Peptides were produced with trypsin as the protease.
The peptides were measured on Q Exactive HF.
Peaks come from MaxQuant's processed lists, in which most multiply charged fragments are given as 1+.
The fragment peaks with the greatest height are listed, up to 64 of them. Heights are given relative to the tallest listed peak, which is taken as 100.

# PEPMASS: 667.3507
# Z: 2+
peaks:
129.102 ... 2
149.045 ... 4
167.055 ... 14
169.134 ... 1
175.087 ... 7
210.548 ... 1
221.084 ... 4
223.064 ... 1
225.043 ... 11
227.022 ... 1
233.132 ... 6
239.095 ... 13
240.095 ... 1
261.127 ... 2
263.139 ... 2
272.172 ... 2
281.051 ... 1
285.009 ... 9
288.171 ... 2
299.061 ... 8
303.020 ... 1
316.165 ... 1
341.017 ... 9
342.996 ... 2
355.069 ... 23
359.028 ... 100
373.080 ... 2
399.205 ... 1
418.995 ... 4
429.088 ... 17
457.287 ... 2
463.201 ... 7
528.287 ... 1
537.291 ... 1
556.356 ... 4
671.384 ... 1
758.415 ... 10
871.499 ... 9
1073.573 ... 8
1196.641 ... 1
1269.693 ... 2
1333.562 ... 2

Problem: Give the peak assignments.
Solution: y2 +PR (272.172) | y4 +GK (457.287) | y5 +V (556.356) | y6 +D (671.384) | y7 +S (758.415) | y8 +I (871.499) | y9 +W(ox) (1073.573) | y9 2+ (537.291) | b2 +M(ox)L (261.127) | b3 +W(ox) (463.201) | y9-H2O 2+ (528.287) | b3-CH4SO (399.205) | a2 (233.132)

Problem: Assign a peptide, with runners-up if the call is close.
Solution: M(ox)LW(ox)ISDVGKPR [strong, 90%]

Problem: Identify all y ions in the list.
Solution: y2, y4, y5, y6, y7, y8 and y9.

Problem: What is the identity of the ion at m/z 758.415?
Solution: Identity of m/z 758.415: y7 - the last 7 residues (SDVGKPR), charge 1+.

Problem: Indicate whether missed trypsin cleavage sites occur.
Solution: No missed cleavages.

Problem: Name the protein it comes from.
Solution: Putative Copper resistance D domain protein (NCAV_1576, A0A2K5ASY5), residues 603 to 613.